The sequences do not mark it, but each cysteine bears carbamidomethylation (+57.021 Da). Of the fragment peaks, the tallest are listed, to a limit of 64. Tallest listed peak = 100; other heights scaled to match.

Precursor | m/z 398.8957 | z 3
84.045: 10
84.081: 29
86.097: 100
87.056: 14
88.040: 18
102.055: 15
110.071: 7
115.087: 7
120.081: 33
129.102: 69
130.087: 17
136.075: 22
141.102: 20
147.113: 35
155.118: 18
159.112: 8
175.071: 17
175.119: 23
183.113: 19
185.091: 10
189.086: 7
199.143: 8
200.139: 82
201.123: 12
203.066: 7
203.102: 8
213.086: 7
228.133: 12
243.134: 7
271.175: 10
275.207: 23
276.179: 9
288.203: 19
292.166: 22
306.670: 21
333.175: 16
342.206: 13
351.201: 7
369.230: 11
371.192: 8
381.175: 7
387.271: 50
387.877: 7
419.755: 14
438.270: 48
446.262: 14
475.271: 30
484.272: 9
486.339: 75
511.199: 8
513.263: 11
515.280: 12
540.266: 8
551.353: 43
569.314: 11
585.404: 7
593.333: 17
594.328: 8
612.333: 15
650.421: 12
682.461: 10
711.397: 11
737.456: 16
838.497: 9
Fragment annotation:
86.097 immonium L/I
200.139 a2
129.102 y1-H2O
438.270 y3
551.353 y4
147.113 y1
475.271 y8-H2O(2+)
84.081 immonium K-NH3
275.207 y2
136.075 immonium Y
292.166 internal YK
130.087 y1-NH3
737.456 y6
102.055 immonium E
87.056 a1
419.755 y7(2+)
650.421 y5
228.133 b2
369.230 y6(2+)
84.045 immonium E-H2O
484.272 y8(2+)
838.497 y7
276.179 y4(2+)
243.134 internal IE
189.086 internal TS
Ranked matches: {"NIETSVIYKK": 0.99}
PTMs: none
Formula: C54H91N13O17
Theoretical neutral mass: 1193.6656 Da
Precursor error: -0.3 ppm
Bonds covered: 8 of 9
Measured neutral mass: 1193.665 Da

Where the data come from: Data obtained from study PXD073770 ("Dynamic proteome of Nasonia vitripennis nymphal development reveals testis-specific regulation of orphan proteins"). organism=Nasonia vitripennis. Proteins were subjected to digestion with trypsin. Instrument of acquisition: Q Exactive HF.